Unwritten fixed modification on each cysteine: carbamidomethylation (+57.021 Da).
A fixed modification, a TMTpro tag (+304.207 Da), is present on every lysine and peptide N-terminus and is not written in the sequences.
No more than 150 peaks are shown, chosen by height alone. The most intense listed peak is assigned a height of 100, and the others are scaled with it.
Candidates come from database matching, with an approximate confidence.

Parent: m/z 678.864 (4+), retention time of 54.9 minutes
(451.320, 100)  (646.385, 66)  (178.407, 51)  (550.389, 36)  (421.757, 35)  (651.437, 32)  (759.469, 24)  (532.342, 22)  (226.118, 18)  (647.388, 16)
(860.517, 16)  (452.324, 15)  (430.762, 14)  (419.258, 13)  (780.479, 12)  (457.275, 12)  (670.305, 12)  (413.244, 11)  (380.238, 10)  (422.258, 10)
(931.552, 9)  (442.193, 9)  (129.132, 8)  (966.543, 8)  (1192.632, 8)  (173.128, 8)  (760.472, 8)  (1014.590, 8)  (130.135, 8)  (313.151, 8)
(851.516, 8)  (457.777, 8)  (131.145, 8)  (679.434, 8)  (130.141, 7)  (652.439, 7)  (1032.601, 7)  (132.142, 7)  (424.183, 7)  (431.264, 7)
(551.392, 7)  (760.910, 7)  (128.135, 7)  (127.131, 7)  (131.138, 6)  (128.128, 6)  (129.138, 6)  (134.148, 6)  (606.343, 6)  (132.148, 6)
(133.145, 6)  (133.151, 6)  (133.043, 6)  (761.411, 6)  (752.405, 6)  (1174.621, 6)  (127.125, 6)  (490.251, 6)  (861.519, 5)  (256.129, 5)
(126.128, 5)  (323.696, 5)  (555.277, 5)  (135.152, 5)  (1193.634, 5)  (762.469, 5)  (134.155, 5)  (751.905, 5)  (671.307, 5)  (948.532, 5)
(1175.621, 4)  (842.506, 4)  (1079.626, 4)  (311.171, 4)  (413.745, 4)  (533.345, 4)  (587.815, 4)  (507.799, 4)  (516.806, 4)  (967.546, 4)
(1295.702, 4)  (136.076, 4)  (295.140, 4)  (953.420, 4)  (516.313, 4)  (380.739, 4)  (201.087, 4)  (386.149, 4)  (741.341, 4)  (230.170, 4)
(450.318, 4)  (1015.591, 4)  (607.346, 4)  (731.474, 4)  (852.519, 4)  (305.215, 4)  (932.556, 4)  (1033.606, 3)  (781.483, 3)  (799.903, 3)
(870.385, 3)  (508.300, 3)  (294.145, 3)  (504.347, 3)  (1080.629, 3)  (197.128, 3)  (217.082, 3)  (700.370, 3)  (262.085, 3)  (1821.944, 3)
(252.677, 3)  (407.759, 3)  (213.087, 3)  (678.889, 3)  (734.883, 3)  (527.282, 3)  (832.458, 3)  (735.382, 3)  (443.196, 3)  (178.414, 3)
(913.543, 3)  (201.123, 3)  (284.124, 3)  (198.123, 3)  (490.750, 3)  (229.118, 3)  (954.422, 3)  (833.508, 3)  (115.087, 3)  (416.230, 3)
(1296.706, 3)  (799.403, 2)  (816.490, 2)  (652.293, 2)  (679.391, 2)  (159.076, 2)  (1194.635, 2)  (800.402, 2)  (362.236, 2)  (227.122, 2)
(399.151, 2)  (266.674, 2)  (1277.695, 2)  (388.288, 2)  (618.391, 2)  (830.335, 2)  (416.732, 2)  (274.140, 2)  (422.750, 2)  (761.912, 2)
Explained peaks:
y1: 451.32
b4: 646.39
y2: 550.39
y3: 651.44
b5: 759.47
b3: 532.34
int(PQ): 226.12
b4 M+1: 647.39
b6: 860.52
y1 M+1: 452.32
b2: 419.26
y4: 780.48
int(PQSELD): 670.31
b7: 931.55
int(PQSE): 442.19
tag reporter: 129.13
y6: 966.54
b9: 1192.63
int(TV-CO): 173.13
b5 M+1: 760.47
b8-H2O: 1014.59
tag reporter: 130.14
int(PQS): 313.15
y5: 851.52
tag reporter: 131.15
tag reporter: 130.14
y3 M+1: 652.44
b8: 1032.60
tag reporter: 132.14
y2 M+1: 551.39
y11++: 760.91
tag reporter: 128.14
tag reporter: 127.13
tag reporter: 131.14
tag reporter: 128.13
tag reporter: 129.14
tag reporter: 134.15
tag reporter: 132.15
tag reporter: 133.15
tag reporter: 133.15
imm(C(cam)): 133.04
y11++ M+1: 761.41
y11-NH3++: 752.41
b9-H2O: 1174.62
tag reporter: 127.13
b6 M+1: 861.52
int(TAT-H2O): 256.13
tag reporter: 126.13
int(PQSEL): 555.28
tag reporter: 135.15
b9 M+1: 1193.63
y4-H2O: 762.47
tag reporter: 134.16
y11-H2O++: 751.91
int(PQSELD) M+1: 671.31
y6-H2O: 948.53
b9-H2O M+1: 1175.62
b6-H2O: 842.51
y7: 1079.63
b3 M+1: 533.35
y6 M+1: 967.55
y9: 1295.70
int(PQS-H2O): 295.14
int(AE): 201.09
int(CPQ): 386.15
b8-H2O M+1: 1015.59
a5: 731.47
y5 M+1: 852.52
tag ion: 305.22
b7 M+1: 932.56
b8 M+1: 1033.61
y4 M+1: 781.48
a3: 504.35
y7 M+1: 1080.63
int(SE): 217.08
int(TC): 262.09
int(PQSE) M+1: 443.20
b7-H2O: 913.54
int(TV): 201.12
int(PQ-CO): 198.12
int(LD): 229.12
y5-H2O: 833.51
y9 M+1: 1296.71
b9 M+2: 1194.64
b1: 362.24
int(PQ) M+1: 227.12
y9-H2O: 1277.70
a4: 618.39
int(TAT): 274.14
y11++ M+2: 761.91
Likeliest peptide: GGINLTATCPQSELDAETVK
Probability: 99%
Modifications: only the fixed ones; Calculated monoisotopic mass: 2711.4297 Da; Explained intensity: 70%; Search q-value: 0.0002; Protein: Developmentally-regulated GTP-binding protein 1 (DRG1, Q9Y295); Residues: 187-206; Neutral mass: 2711.427 Da

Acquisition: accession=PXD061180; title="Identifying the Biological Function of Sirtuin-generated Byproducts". Species of origin: Homo sapiens. HCT116 NP-40 lysates treated 30 min with 1 mM metabolite or water, heated 48-58 °C, soluble fraction pooled, SP3 trypsin/LysC digestion, TMTpro labelling, basic RP fractionation (12 fractions), nanoLC-MS/MS on Orbitrap Fusion Lumos, HCD MS2. The sample: strain: HCT116; material: cell lysate; extract: soluble fraction after 48-58 °C heat gradient; multiplexed treatments: water control, O-acetyl-ADP-ribose, ADP-ribose, nicotinamide, NAD, AMP (1 mM each). The sample was digested using trypsin. Setup: Orbitrap Fusion Lumos, HCD.